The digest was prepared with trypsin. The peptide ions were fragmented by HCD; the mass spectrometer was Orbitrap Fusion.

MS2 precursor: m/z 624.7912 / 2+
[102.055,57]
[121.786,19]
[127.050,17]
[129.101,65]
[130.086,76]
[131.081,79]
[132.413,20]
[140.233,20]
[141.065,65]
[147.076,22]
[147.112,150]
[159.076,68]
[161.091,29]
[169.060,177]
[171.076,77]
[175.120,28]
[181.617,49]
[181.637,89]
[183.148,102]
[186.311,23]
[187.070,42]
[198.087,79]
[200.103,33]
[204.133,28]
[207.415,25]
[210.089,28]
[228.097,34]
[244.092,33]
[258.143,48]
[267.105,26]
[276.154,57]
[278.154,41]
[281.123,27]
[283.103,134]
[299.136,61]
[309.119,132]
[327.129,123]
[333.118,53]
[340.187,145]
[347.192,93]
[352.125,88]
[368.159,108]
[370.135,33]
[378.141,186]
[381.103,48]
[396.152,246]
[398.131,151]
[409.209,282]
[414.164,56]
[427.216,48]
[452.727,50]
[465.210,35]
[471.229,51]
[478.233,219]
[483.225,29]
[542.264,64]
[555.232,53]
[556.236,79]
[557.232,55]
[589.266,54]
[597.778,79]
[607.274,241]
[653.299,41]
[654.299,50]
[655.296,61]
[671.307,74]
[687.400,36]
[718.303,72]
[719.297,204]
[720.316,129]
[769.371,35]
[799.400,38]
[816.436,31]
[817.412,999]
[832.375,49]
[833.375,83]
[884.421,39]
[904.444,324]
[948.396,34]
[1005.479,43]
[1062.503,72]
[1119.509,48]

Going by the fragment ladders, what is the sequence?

Precursor (2+) at m/z 624.7912: neutral mass 1247.568 Da.

Beginning at water plus a proton (19.018), read the y ions from the C-terminus:
y1 147.112: +128.094 = K
y2 276.154: +129.042 = E
y3 347.192: +71.038 = A
y4 478.233: +131.041 = M
y5 607.274: +129.041 = E
y7 817.412: +210.138 = perhaps L/I + P (order unknown)
y8 904.444: +87.032 = S
y9 1005.479: +101.035 = T
y10 1062.503: +57.024 = G
What remains between the final y ion and the whole peptide (MH+)? 186.07 = perhaps W, or A + D, or E + G (order unknown)

b series | from N-terminus | start H+ (1.007):
b(n) 187.070: +186.063 = perhaps W, or A + D, or E + G (order unknown)
b(n) 244.092: +57.022 = G

The steps fix <gap 186.063>GTS<gap 210.138>EMAEK, where a mass stands for residues that they leave open.

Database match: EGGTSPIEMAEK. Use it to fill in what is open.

EG weighs 186.064, for the gap of 186.063.
PI weighs 210.137, for the gap of 210.138.
The peptide's calculated mass is 1247.570 Da.

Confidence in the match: almost certain
Labelled peaks:
* 102.055 = a1
* 129.101 = y1-H2O
* 130.086 = y1-NH3
* 147.112 = y1
* 159.076 = a2
* 169.060 = b2-H2O
* 187.070 = b2
* 244.092 = b3
* 258.143 = y2-H2O
* 276.154 = y2
* 327.129 = b4-H2O
* 340.187 = internal-PIE
* 347.192 = y3
* 409.209 = y7++
* 414.164 = b5-H2O
* 427.216 = internal-SPIE
* 452.727 = y8++
* 471.229 = internal-PIEM
* 478.233 = y4
* 542.264 = internal-PIEMA
* 589.266 = y5-H2O
* 607.274 = y5
* 671.307 = internal-PIEMAE
* 799.400 = y7-H2O
* 817.412 = y7
* 904.444 = y8
* 1005.479 = y9
* 1062.503 = y10